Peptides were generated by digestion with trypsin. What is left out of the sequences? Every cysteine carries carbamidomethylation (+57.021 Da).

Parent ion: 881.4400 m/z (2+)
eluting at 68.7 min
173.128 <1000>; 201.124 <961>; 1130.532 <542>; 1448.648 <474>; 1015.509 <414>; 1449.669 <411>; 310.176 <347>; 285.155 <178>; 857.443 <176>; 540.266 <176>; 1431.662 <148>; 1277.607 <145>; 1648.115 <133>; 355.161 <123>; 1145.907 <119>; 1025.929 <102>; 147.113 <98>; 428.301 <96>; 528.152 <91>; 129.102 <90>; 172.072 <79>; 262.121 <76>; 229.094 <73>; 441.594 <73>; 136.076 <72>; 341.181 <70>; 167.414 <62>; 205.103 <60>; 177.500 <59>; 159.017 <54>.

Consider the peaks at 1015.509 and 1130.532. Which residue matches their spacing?
Delta = 115.023; match: aspartate (D) (residue mass 115.027).

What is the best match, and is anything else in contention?
SLIGNFDGTGFLTEYK, probability 0.99

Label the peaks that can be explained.
147.113 (y1); 310.176 (y2); 540.266 (y4); 857.443 (y7); 1015.509 (y9); 1130.532 (y10); 1277.607 (y11); 201.124 (b2); 129.102 (y1-H2O); 173.128 (a2); 172.072 (internal GN); 262.121 (internal NF); 285.155 (internal IGN); 136.076 (immonium Y)